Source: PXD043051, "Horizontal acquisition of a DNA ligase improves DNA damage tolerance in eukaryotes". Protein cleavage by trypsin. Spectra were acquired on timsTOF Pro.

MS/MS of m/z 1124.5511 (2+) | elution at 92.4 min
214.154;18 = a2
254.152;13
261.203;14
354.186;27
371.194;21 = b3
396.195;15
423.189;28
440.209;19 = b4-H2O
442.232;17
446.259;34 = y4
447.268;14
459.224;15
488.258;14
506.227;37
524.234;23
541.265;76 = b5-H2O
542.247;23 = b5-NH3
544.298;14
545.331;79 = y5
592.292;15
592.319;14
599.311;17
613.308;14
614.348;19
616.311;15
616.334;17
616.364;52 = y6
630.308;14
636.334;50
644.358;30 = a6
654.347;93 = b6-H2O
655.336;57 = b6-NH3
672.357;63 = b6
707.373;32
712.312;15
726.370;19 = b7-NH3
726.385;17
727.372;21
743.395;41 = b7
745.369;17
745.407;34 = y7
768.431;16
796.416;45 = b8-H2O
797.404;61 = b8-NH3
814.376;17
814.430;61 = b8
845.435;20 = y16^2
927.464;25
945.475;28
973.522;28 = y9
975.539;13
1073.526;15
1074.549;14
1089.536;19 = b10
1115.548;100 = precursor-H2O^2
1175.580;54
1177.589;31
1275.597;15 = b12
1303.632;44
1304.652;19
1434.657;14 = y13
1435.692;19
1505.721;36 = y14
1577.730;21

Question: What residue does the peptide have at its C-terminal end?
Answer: K, lysine.

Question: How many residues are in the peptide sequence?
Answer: Number of residues: 21.

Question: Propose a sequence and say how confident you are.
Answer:
#1 QLESTIAAM(ox)QADLDEAVGELK	confident

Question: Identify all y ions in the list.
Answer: y4, y5, y6, y7, y9, y13, y14 and y16.

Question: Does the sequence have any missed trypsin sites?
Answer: Count: 0.